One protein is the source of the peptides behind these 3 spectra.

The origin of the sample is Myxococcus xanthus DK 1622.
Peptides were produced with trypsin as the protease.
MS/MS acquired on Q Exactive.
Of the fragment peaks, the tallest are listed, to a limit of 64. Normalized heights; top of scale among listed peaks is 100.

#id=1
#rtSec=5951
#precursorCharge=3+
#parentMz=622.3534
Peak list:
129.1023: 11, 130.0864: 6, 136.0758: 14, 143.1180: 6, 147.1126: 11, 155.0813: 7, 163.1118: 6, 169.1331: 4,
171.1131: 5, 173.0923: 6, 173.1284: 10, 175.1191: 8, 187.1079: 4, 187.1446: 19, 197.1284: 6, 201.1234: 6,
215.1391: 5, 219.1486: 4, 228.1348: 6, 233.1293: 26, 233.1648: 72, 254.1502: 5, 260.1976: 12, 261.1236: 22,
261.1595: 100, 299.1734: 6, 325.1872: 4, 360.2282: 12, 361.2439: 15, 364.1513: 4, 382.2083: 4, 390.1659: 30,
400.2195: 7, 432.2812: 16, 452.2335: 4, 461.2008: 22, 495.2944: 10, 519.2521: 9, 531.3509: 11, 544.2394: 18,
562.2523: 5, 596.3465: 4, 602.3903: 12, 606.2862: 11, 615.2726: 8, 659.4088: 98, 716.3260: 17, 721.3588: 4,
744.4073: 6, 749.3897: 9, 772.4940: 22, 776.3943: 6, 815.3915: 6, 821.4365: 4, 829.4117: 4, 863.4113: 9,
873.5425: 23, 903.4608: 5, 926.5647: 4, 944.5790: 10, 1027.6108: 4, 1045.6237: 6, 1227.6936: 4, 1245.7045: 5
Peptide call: IFVPYEATATLGAVATLK (high, 99%)
Peak labels: [(261.16, "b2"), (659.41, "y7"), (233.16, "a2"), (390.17, "internal PYE"), (233.13, "internal PY-CO"), (873.54, "y9"), (461.20, "internal PYEA"), (772.49, "y8"), (261.12, "internal PY"), (187.14, "internal TL-CO"), (432.28, "y4"), (361.24, "y3"), (136.08, "imm. Y"), (602.39, "y6"), (360.23, "b3"), (260.20, "y2"), (129.10, "y1-H2O"), (147.11, "y1"), (531.35, "y5"), (944.58, "y10"), (749.39, "b6"), (155.08, "internal AT-H2O"), (130.09, "y1-NH3"), (197.13, "internal VP"), (1045.62, "y11"), (299.17, "internal GAVA"), (143.12, "internal LG-CO"), (744.41, "y15-H2O(2+)"), (173.09, "internal AT"), (228.13, "internal GAV"), (903.46, "b8-H2O"), (215.14, "internal TL"), (562.25, "internal PYEAT"), (1245.70, "y13"), (171.11, "internal LG"), (1027.61, "y11-H2O"), (1227.69, "y13-H2O"), (169.13, "internal VP-CO"), (364.15, "internal YEA"), (926.56, "y10-H2O")]

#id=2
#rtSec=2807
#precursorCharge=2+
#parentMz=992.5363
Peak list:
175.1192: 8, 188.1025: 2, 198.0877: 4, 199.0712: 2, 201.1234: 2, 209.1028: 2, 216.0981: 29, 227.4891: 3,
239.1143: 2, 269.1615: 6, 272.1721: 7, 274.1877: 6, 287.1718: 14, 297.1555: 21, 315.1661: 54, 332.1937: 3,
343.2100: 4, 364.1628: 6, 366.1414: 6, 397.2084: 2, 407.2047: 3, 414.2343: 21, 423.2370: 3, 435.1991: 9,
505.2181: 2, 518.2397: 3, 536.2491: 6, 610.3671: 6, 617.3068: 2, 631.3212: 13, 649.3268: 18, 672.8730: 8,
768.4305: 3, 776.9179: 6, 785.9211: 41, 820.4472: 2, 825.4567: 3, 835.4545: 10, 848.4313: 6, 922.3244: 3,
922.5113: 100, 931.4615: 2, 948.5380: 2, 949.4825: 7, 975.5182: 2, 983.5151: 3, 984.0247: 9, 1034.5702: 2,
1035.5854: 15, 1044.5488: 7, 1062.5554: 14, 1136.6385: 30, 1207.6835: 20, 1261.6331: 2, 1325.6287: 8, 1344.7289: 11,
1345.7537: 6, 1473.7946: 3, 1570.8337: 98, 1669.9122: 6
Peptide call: NTVVPEHATLPGGTPAVAPR (high, 99%)
Peak labels: [(922.51, "y10"), (1570.83, "y16"), (315.17, "b3"), (785.92, "y16(2+)"), (1136.64, "y12"), (216.10, "b2"), (297.16, "b3-H2O"), (414.23, "b4"), (1207.68, "y13"), (649.33, "internal PEHATL"), (1035.59, "y11"), (1062.56, "b10"), (287.17, "a3"), (1344.73, "y14"), (835.45, "y17(2+)"), (984.02, "precursor-NH3(2+)"), (435.20, "internal PEHA"), (672.87, "y14(2+)"), (175.12, "y1"), (949.48, "b9"), (1044.55, "b10-H2O"), (272.17, "y2"), (536.25, "internal PEHAT"), (1669.91, "y17"), (364.16, "internal PEH"), (776.92, "y16-H2O(2+)"), (610.37, "y6"), (848.43, "b8"), (343.21, "y3"), (198.09, "b2-H2O"), (1473.79, "y15"), (825.46, "y9"), (768.43, "y8"), (423.24, "internal HATL"), (188.10, "a2"), (931.46, "b9-H2O"), (397.21, "b4-NH3"), (209.10, "internal HA"), (1034.57, "a10"), (201.12, "internal TV"), (199.07, "b2-NH3")]

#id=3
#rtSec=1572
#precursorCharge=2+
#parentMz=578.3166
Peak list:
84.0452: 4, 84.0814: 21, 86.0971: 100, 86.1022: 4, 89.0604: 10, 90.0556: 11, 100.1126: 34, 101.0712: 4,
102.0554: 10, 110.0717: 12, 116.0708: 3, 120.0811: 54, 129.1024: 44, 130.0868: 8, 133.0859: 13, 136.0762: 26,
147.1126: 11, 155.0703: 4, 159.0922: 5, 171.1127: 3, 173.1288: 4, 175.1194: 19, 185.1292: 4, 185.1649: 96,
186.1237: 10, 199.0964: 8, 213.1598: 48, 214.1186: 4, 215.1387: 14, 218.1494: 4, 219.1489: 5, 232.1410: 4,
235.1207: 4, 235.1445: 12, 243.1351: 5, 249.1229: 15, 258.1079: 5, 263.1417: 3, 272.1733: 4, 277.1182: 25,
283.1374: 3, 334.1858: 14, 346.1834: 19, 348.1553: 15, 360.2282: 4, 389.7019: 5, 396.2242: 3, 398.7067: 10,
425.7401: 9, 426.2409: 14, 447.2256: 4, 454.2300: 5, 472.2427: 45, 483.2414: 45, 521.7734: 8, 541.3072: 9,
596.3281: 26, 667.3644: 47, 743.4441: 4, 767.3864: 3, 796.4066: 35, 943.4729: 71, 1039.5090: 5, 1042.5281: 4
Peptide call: LVFEAIHNGR (high, 99%)
Peak labels: [(86.10, "imm. L/I"), (185.16, "a2"), (943.47, "y8"), (120.08, "imm. F"), (213.16, "b2"), (667.36, "y6"), (472.24, "y8(2+)"), (483.24, "y4"), (796.41, "y7"), (596.33, "y5"), (277.12, "internal FE"), (175.12, "y1"), (346.18, "y3"), (249.12, "internal FE-CO"), (348.16, "internal FEA"), (334.19, "y6(2+)"), (110.07, "imm. H"), (398.71, "y7(2+)"), (102.06, "imm. E"), (521.77, "y9(2+)"), (389.70, "y7-H2O(2+)"), (360.23, "b3"), (84.05, "imm. E-H2O"), (185.13, "internal AI"), (232.14, "y2"), (447.23, "internal VFEA")]

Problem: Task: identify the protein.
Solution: Protein QmcA (MXAN_3984, Q1D5A9).

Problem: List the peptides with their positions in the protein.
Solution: LVFEAIHNGR (257-266), IFVPYEATATLGAVATLK (290-307), NTVVPEHATLPGGTPAVAPR (338-357).

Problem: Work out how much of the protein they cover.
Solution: Covered: 48 of 368 residues = 13%.